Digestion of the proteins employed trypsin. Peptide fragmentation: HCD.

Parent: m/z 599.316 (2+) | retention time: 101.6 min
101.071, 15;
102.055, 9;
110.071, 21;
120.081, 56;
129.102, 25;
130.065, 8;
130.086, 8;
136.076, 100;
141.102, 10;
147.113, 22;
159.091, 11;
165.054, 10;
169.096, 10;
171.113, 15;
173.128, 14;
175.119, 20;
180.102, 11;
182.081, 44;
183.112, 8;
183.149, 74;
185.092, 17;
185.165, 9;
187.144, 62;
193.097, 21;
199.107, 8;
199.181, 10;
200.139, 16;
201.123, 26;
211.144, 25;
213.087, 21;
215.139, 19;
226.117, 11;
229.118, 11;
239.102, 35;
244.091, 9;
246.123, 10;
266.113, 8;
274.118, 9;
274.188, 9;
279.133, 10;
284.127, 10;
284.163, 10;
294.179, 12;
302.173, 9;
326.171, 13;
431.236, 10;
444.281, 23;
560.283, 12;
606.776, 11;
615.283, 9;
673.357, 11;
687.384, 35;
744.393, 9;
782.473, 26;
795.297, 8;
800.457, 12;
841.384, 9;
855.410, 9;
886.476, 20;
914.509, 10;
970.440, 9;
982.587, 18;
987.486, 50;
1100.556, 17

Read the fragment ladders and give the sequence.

Taking the precursor at m/z 599.316 with its charge of 2+, we get a neutral mass of 1196.617 Da.

y ions: C-terminus first, starting mass water plus a proton (19.018):
y1 147.113: +128.095 = K
y2 294.179: +147.066 = F
y3 431.236: +137.057 = H
y4 560.283: +129.047 = E
y5 673.357: +113.074 = L/I
y6 744.393: +71.036 = A
y8 987.486: +243.093 = a gap consistent with D + Q, or E + N, or G + W
y9 1100.556: +113.070 = L/I
Mass difference, last y ion to MH+: 97.07 = P

b series, read from the N-terminus, beginning at a proton (1.007):
b2 211.144: +210.137 = a gap consistent with L/I + P
b3 326.171: +115.027 = D

b 326.171 plus y 744.393 differs from the neutral mass plus two protons by 128.07 = Q

With a calculated mass of 1196.619 Da, PIDQAIEHFK is the matched peptide. The ladders do not distinguish L from I.

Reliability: 99%
Ion assignments: 101.071 = imm(Q), 102.055 = imm(E), 110.071 = imm(H), 120.081 = imm(F), 129.102 = y1-H2O, 130.086 = y1-NH3, 147.113 = y1, 183.149 = a2, 211.144 = b2, 294.179 = y2, 326.171 = b3, 431.236 = y3, 560.283 = y4, 673.357 = y5, 744.393 = y6, 987.486 = y8, 1100.556 = y9